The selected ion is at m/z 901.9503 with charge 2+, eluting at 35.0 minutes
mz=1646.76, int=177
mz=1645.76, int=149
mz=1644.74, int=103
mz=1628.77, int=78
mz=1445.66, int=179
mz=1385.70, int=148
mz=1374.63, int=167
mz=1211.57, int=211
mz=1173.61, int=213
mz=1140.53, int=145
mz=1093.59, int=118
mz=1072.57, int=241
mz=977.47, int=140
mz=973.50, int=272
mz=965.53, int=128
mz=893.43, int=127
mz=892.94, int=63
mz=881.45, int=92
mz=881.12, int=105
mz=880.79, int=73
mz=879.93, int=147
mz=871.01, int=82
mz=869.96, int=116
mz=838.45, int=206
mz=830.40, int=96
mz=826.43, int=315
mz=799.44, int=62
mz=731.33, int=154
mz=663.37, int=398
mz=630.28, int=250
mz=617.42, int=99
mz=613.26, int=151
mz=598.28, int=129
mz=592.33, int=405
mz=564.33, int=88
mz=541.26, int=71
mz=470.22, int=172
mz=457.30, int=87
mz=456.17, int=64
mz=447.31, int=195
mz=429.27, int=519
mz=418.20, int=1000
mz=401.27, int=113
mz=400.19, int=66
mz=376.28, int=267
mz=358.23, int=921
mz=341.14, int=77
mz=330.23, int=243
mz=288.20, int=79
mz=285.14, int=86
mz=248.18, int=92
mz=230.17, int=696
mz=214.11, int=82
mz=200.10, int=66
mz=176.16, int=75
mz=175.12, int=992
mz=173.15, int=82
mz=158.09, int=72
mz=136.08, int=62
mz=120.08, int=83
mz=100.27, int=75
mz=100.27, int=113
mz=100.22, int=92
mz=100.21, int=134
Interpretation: (+229.16)-QAYAYFVTPDQDR - confident, 99%
Modified residues: a TMT 6/10/11-plex tag on the N-terminus
Formula: C79[13C]4H120N19[15N]O25
Calculated monoisotopic mass: 1801.8838 Da
Matched intensity: 71%
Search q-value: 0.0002
Source protein: Transcription-repair-coupling factor (mfd, A0ABX6NC67)
Location: 940-952
Protein's organism: Oceanidesulfovibrio marinus
Neutral mass: 1801.886 Da
Peak assignments: y1 +R = 175.12 | y3 +QD = 418.20 | y5 +PD = 630.28 | y6 +T = 731.33 | y7 +V = 830.40 | y8 +F = 977.47 | y9 +Y = 1140.53 | y10 +A = 1211.57 | y11 +Y = 1374.63 | y12 +A = 1445.66 | b1 +(+229.16)-Q = 358.23 | b2 +A = 429.27 | b3 +Y = 592.33 | b4 +A = 663.37 | b5 +Y = 826.43 | b6 +F = 973.50 | b7 +V = 1072.57 | b8 +T = 1173.61 | b10 +PD = 1385.70 | b12 +QD = 1628.77 | y1-NH3 = 158.09 | y3-H2O = 400.19 | y5-NH3 = 613.26 | a1 = 330.23 | a2 = 401.27 | a3 = 564.33 | parent-H2O²⁺ = 892.94 | parent-NH3²⁺ = 893.43 | internal PDQ = 341.14 | internal PDQD = 456.17 | immonium F = 120.08 | immonium Y = 136.08 | intact tag = 230.17

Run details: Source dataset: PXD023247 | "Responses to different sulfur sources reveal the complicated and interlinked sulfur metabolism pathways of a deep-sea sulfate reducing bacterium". Sample source (organism): Oceanidesulfovibrio marinus. Experimental condition: run type: fraction series; strain: CS1; material: cells. Digestion was done with trypsin. The fragmentation method was HCD, and the measurements were made on Q Exactive Plus.